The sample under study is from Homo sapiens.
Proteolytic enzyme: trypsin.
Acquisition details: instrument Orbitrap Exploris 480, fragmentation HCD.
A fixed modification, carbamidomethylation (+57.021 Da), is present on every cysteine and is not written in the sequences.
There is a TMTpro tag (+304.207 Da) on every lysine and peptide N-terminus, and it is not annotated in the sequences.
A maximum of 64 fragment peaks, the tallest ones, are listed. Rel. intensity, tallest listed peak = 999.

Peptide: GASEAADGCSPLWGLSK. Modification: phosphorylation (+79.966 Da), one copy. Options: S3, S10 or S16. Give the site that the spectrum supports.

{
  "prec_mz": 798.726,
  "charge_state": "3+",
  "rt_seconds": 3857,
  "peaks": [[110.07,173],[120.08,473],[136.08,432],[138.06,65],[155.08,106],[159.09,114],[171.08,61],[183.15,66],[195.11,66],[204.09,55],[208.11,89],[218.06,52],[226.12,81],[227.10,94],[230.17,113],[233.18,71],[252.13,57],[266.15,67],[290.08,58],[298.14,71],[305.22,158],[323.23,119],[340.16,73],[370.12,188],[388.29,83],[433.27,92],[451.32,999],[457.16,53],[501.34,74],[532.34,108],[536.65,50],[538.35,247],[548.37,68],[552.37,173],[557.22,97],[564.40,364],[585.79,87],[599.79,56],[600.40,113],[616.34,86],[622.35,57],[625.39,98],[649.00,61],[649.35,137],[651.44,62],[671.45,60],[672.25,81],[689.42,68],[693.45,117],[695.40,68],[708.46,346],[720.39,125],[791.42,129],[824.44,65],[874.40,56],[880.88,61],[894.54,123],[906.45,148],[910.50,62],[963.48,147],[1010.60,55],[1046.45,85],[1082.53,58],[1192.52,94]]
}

It is S10, and not S16, that fits y2 at 538.35, y4 at 708.46 and y5 at 894.54. The fragment evidence, b4 at 649.35, b7 at 906.45 and b8 at 963.48, agrees with S10 but not with S3. Modification site S10, peptide GASEAADGCS(+79.97)PLWGLSK.

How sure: 0.99
Labelled peaks: 451.32 is y1, 708.46 is y4, 538.35 is y2, 305.22 is cleaved tag, 906.45 is b7, 963.48 is b8, 649.35 is b4, 791.42 is b6, 720.39 is b5, 894.54 is y5, 159.09 is imm(W), 1192.52 is b10-H3PO4, 433.27 is b2, 651.44 is y3